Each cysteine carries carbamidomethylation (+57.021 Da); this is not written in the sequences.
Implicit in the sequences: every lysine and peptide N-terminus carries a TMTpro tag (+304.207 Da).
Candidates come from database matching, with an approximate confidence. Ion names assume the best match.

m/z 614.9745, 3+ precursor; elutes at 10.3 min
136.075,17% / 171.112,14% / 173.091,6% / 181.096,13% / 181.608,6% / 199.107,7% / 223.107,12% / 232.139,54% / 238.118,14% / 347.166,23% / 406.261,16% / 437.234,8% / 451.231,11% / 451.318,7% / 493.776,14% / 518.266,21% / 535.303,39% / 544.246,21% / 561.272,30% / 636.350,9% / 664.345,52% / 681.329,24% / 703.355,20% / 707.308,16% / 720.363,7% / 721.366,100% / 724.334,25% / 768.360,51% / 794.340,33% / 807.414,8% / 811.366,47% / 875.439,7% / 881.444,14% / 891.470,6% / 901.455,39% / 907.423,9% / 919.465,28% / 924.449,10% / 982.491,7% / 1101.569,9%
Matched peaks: 721.366 = b4+, 232.139 = y2+, 664.345 = b3+, 811.366 = y7+, 901.455 = b6-H2O+, 535.303 = b2+, 794.340 = y7-NH3+, 561.272 = y5+, 919.465 = b6+, 724.334 = y6+, 347.166 = y3+, 544.246 = y5-NH3+, 703.355 = b4-H2O+, 136.075 = imm(Y), 406.261 = b1+, 707.308 = y6-NH3+, 171.112 = int(PT-CO), 181.096 = int(PT-H2O), 924.449 = y8+, 1101.569 = b8-H2O+, 636.350 = a3+, 907.423 = y8-NH3+, 199.107 = int(PT), 891.470 = a6+
Top candidate: TEEGPTLSYGR(+0.98)DGR - 0.90
Calculated monoisotopic mass: 1841.9080 Da
Precursor error: -3.4 ppm
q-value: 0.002
Taxon: Homo sapiens
Observed mass: 1841.902 Da
Stretches of unproven order: P5-T6, G10-R11, G13-R14

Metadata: Species: Homo sapiens. Proteins were cut into peptides with trypsin. Recorded with HCD fragmentation (instrument: Orbitrap Eclipse).